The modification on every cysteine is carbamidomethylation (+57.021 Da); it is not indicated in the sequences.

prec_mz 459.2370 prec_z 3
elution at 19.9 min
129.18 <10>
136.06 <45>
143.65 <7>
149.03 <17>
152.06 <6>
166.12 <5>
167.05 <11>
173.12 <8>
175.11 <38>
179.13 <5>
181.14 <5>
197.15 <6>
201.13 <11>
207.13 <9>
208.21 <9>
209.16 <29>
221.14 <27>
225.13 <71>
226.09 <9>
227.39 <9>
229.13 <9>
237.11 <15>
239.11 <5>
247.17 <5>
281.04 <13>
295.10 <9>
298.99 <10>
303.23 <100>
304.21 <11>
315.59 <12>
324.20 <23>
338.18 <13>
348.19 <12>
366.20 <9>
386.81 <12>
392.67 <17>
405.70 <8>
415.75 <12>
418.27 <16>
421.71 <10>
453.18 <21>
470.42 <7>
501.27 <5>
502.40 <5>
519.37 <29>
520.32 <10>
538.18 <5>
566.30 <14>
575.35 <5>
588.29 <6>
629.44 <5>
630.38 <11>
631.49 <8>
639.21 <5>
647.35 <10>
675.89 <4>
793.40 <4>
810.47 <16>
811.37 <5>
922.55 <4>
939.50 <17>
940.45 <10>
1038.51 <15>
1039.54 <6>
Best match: ISHVEYQTDKR (confidence 99%)
Formula: C59H94N18O20; Species: Mycolicibacterium smegmatis; Measured neutral mass: 1374.689 Da; Specificity: one end was not made by the enzyme; Residues the ladder does not order: none
Peaks accounted for: y1 at 175.11 | y2 at 303.23 | y2^2 at 152.06 | y3 at 418.27 | y4 at 519.37 | y5 at 647.35 | y5^2 at 324.20 | y6 at 810.47 | y6^2 at 405.70 | y7 at 939.50 | y7^2 at 470.42 | y8 at 1038.51 | y9^2 at 588.29 | y9^3 at 392.67 | y10^3 at 421.71 | b2 at 201.13 | b3 at 338.18 | b5 at 566.30 | y4-18 at 501.27 | y5-18 at 629.44 | y5-17 at 630.38 | y6-17 at 793.40 | a2 at 173.12 | imm Y at 136.06 | y4 M+1 at 520.32 | y6 M+1 at 811.37 | y7 M+1 at 940.45 | y8 M+1 at 1039.54

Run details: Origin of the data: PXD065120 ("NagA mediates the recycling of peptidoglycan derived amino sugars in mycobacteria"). Sampled organism(s): Mycolicibacterium smegmatis. Sample conditions: material: whole cells; medium: Middlebrook 7H9; time: mid-exponential phase (OD600 0.8); genotype: nagA deletion mutant. Digestion: trypsin. Data acquired on Orbitrap Fusion. MS2 resolution: low (0.5 m/z tolerance).